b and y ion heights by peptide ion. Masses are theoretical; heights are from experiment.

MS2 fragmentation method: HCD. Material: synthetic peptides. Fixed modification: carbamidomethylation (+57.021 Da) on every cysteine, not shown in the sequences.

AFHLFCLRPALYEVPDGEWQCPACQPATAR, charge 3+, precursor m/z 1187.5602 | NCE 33
```
175.119	458 [y1+]
356.172	776 [b3+]
515.294	657 [y5+]
971.473	1000 [y9+]
1131.503	756 [y10+]
```

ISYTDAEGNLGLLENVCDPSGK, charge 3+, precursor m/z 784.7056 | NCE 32
```
147.113	471 [y1+]
201.123	171 [b2+]
204.134	554 [y2+]
291.166	63 [y3+]
388.219	1000 [y4+]
465.234	24 [b4+]
503.246	144 [y5+]
616.303	19 [y11++]
651.298	26 [b6+]
663.277	324 [y6+]
701.356	57 [y13++]
780.341	21 [b7+]
837.362	15 [b8+]
876.388	356 [y8+]
951.405	66 [b9+]
1005.431	260 [y9+]
1064.490	44 [b10+]
1118.515	174 [y10+]
1121.511	46 [b11+]
1234.595	22 [b12+]
1288.620	30 [y12+]
```

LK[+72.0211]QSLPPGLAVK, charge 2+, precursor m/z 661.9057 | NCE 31
```
147.113	58 [y1+]
246.181	23 [y2+]
314.207	522 [b2+]
317.218	42 [y3+]
341.218	36 [y7++]
370.221	6 [b6++]
397.760	5 [y8++]
430.302	10 [y4+]
441.276	1 [y9++]
442.266	130 [b3+]
487.324	23 [y5+]
503.800	4 [b9++]
529.298	66 [b4+]
539.319	6 [b10++]
584.377	81 [y6+]
605.364	31 [y11++]
642.382	19 [b5+]
681.429	1000 [y7+]
739.435	2 [b6+]
794.513	96 [y8+]
881.545	208 [y9+]
893.509	4 [b8+]
1009.604	244 [y10+]
1077.630	5 [b10+]
1209.720	2 [y11+]
```

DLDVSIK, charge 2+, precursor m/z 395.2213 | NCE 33
```
147.113	272 [y1+]
229.118	441 [b2+]
260.197	20 [y2+]
344.145	1000 [b3+]
347.229	21 [y3+]
443.214	128 [b4+]
446.297	250 [y4+]
530.246	46 [b5+]
561.324	359 [y5+]
```

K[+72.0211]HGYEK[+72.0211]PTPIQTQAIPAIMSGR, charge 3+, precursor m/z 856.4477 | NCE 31
```
175.119	156 [y1+]
232.140	15 [y2+]
319.172	55 [y3+]
338.182	157 [b2+]
366.197	137 [y7++]
395.204	45 [b3+]
422.739	19 [y8++]
444.217	149 [b6++]
450.213	89 [y4+]
492.743	12 [b7++]
522.287	10 [y10++]
558.267	32 [b4+]
563.297	94 [y5+]
591.793	37 [b9++]
634.334	68 [y6+]
636.840	10 [y12++]
648.335	77 [b10++]
687.310	89 [b5+]
731.387	1000 [y7+]
741.909	11 [y14++]
762.888	65 [b12++]
826.918	5 [b13++]
844.471	255 [y8+]
862.436	130 [b14++]
887.426	371 [b6+]
915.508	373 [y9+]
967.505	8 [b16++]
984.479	76 [b7+]
1043.567	123 [y10+]
1059.565	17 [b18++]
1085.526	183 [b8+]
1144.614	200 [y11+]
1272.673	99 [y12+]
1295.663	42 [b10+]
1423.722	27 [b11+]
1482.810	30 [y14+]
1524.769	12 [b12+]
1723.865	18 [b14+]
```

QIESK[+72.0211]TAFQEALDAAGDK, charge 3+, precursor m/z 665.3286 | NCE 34
```
147.113	240 [y1+]
242.150	131 [b2+]
262.140	117 [y2+]
319.161	417 [y3+]
371.193	748 [b3+]
380.198	88 [b6++]
380.695	61 [y8++]
390.198	419 [y4+]
415.716	47 [b7++]
458.225	61 [b4+]
461.235	738 [y5+]
576.262	786 [y6+]
658.341	40 [b5+]
689.346	766 [y7+]
759.388	146 [b6+]
760.384	1000 [y8+]
830.425	268 [b7+]
889.426	994 [y9+]
977.494	56 [b8+]
1017.485	309 [y10+]
1164.553	250 [y11+]
1235.590	55 [y12+]
```

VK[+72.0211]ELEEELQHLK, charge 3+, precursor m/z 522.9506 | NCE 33
```
147.113	643 [y1+]
260.197	373 [y2+]
300.192	968 [b2+]
319.703	156 [y5++]
397.256	554 [y3+]
429.234	1000 [b3+]
513.267	119 [y8++]
525.314	404 [y4+]
542.318	360 [b4+]
638.398	650 [y5+]
671.361	195 [b5+]
767.441	542 [y6+]
800.404	199 [b6+]
896.484	696 [y7+]
1025.526	374 [y8+]
1138.610	297 [y9+]
```

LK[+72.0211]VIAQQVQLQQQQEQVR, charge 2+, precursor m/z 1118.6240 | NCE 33
```
175.119	256 [y1+]
314.207	1000 [b2+]
402.246	151 [y3+]
413.276	811 [b3+]
526.360	128 [b4+]
531.289	174 [y4+]
597.397	77 [b5+]
659.347	160 [y5+]
787.406	123 [y6+]
853.514	91 [b7+]
915.464	310 [y7+]
952.583	97 [b8+]
1043.523	356 [y8+]
1156.607	283 [y9+]
1284.666	493 [y10+]
1383.734	346 [y11+]
1511.792	357 [y12+]
1639.851	350 [y13+]
1710.888	265 [y14+]
1823.972	124 [y15+]
```